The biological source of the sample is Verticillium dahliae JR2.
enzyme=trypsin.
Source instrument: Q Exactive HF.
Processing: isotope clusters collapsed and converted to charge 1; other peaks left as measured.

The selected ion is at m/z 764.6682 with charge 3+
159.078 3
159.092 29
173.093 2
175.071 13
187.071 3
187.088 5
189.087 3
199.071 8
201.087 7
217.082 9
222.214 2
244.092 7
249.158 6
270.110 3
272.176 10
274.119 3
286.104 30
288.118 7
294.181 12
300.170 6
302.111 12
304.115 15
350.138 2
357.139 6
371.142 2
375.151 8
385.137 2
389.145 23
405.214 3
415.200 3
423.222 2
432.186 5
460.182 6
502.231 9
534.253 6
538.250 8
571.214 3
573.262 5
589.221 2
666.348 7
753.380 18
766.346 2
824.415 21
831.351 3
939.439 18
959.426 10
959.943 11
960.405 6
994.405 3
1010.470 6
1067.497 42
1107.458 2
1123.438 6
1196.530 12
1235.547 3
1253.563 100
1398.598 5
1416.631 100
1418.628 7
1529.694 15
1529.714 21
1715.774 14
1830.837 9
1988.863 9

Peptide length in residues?
It contains 21 residues.

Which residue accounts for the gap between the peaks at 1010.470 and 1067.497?
It works out to 57.027, which fits glycine (G) (residue mass 57.021).

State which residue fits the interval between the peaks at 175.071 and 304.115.
A gap of 129.044 fits glutamate (E), residue mass 129.043.

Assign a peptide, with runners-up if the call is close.
SSEASDWLYGEGADASKDEFK (prob. 99%)

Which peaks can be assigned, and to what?
Imm-W: 159.092
int(EA-CO): 173.093
b2+: 175.071
int(GE): 187.071
int(SE-CO): 189.087
int(SE-H2O): 199.071
int(EA): 201.087
int(SE): 217.082
int(GEG): 244.092
int(SEA-H2O): 270.110
int(WL-CO): 272.176
int(DW-CO): 274.119
b3-H2O+: 286.104
int(SEA): 288.118
y2+: 294.181
int(WL): 300.170
int(DW): 302.111
b3+: 304.115
b4-H2O+: 357.139
b4+: 375.151
int(SDW): 389.145
y3-H2O+: 405.214
int(DWL): 415.200
y3+: 423.222
int(ASDW): 460.182
int(SDWL): 502.231
y10++: 534.253
y4+: 538.250
y5+: 666.348
y6+: 753.380
y7+: 824.415
y8+: 939.439
y17++: 959.426
y9+: 1010.470
y10+: 1067.497
y11+: 1196.530
y12-H2O+: 1235.547
y12+: 1253.563
y13-H2O+: 1398.598
y13+: 1416.631
y14+: 1529.714
y15+: 1715.774
y16+: 1830.837
y18+: 1988.863

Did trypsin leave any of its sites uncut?
Count: 1. Location: after K17.

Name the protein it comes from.
Stress protein ORP150 (BJF96_g4073, A0AA45AMW7), residues 733 to 753; it is shared, with other genes numbering 1.